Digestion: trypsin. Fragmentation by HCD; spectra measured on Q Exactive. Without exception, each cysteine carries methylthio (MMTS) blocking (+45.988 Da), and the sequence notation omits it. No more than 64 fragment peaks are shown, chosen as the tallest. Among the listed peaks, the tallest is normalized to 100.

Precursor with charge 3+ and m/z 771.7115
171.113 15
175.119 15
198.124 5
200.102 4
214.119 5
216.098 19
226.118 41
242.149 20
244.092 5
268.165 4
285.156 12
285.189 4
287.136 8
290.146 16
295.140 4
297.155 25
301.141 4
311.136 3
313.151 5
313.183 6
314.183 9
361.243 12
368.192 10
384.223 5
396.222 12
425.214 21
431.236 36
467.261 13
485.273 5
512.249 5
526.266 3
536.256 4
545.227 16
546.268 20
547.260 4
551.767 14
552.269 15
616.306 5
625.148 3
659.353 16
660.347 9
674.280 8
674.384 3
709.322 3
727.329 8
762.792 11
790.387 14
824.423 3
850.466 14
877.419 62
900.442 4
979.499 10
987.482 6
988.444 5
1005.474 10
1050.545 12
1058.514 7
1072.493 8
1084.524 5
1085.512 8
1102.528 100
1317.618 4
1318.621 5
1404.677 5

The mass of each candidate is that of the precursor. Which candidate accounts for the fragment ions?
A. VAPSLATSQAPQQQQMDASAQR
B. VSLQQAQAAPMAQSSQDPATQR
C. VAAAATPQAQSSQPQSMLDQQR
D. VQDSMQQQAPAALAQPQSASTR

C = VAAAATPQAQSSQPQSMLDQQR.

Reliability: 0.99
Explained peaks:
b2+ 171.11
y1+ 175.12
PQ-CO internal 198.12
QA internal 200.10
AAA internal 214.12
QS internal 216.10
PQ internal 226.12
b3+ 242.15
DQ internal 244.09
AAAA internal 285.16
a4+ 285.19
AQS internal 287.14
SQP-H2O internal 295.14
PQA internal 297.16
SQP internal 313.15
b4+ 313.18
b5+ 384.22
PQAQ internal 425.21
y3+ 431.24
b6-H2O+ 467.26
b6+ 485.27
PQAQS internal 512.25
y4+ 546.27
y9++ 551.77
y9++ 13C 552.27
y5+ 659.35
y6+ 790.39
y7+ 877.42
y8-NH3+ 988.44
y8+ 1005.47
y9-H2O+ 1084.52
y9-NH3+ 1085.51
y9+ 1102.53
y11+ 1317.62
y11+ 13C 1318.62